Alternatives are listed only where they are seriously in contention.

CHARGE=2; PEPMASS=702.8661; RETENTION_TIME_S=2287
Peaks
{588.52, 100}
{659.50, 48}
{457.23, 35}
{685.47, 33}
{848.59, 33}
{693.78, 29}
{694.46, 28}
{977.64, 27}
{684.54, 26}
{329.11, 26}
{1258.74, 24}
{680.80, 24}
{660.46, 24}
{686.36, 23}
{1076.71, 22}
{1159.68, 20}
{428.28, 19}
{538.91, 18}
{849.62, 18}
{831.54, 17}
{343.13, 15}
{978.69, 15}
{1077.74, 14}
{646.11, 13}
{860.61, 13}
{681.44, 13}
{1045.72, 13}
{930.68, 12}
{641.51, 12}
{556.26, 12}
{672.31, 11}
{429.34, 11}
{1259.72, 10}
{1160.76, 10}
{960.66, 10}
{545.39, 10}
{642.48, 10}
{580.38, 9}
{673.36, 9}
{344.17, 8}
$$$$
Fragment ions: 545.39 = y5 | 848.59 = y7 | 977.64 = y8 | 1076.71 = y9 | 538.91 = y9^2 | 588.52 = y10^2 | 646.11 = y11^2 | 329.11 = b3 | 428.28 = b4 | 860.61 = b7 | 1045.72 = b9 | 1159.68 = b10 | 1258.74 = b11 | 831.54 = y7-NH3 | 693.78 = parent-H2O^2 | 849.62 = y7 isotope | 978.69 = y8 isotope | 1077.74 = y9 isotope | 1160.76 = b10 isotope | 1259.72 = b11 isotope
Peptide candidates:
#1 (cam)-GDVVEFRGQNVK: 0.85
PTMs: carbamidomethylation on the N-terminus
Molecular formula: C60H97N19O20
Error: +1.4 ppm
Bond coverage: 9 of 11
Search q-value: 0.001
From protein: Ribonuclease J2 (rnjB, O31760)
Protein positions: 419-430
Neutral mass: 1403.718 Da
Stretches of unproven order: F6-R7, G8-Q9

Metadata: The analysed material came from Bacillus subtilis subsp. subtilis str. 168. Recorded for this sample: strain: 168 trp+; material: cells; extract: Lys-C digest; method: LTQ Orbitrap Elite, CID. Fragmentation method: CID. Expect fragment mass errors of up to 0.5 m/z.